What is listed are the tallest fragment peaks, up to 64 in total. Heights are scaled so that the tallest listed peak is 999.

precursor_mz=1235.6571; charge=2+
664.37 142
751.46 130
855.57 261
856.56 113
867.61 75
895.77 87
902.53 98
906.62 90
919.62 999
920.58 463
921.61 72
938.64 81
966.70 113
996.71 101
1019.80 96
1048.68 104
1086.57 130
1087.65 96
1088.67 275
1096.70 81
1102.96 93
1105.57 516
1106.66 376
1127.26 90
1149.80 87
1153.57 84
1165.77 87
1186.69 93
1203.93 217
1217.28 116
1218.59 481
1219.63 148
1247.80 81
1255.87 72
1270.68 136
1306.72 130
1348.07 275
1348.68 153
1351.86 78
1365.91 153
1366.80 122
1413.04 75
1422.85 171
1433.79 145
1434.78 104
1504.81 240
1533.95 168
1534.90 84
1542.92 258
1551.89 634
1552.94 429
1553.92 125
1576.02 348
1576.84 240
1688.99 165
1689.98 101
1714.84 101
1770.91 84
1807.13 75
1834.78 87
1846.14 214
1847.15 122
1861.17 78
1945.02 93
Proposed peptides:
  IGVGEAVGVIAAQSIGEPGTQLTM(ox)R: 90%
Molecular formula: C105H180N30O36S | Precursor error: +4.0 ppm | Cleavages seen: 9 of 24 | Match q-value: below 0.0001 | Observed mass: 2469.300 Da | Stretches of unproven order: I1-I10, P18-T20, Q21-R25
Matched peaks: {"664.37": "y5", "919.62": "y8", "1048.68": "y9", "1105.57": "y10", "1218.59": "y11", "1433.79": "y13", "1504.81": "y14", "1576.02": "y15", "966.70": "b11", "1165.77": "b13", "1365.91": "b15", "1422.85": "b16", "1551.89": "b17", "1807.13": "b20", "902.53": "y8-NH3", "1533.95": "b17-H2O", "867.61": "a10", "938.64": "a11", "1688.99": "y16 or b19-NH3", "920.58": "y8 isotope", "1106.66": "y10 isotope", "1219.63": "y11 isotope", "1366.80": "b15 isotope", "1434.78": "y13 isotope", "1552.94": "b17 isotope", "1576.84": "y15 isotope"}

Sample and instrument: The study covers Bathymodiolus thermophilus and Bathymodiolus azoricus. Sample conditions: material: gill tissue. Digestion enzyme: trypsin. The fragment scans are low resolution (about ±0.5 m/z).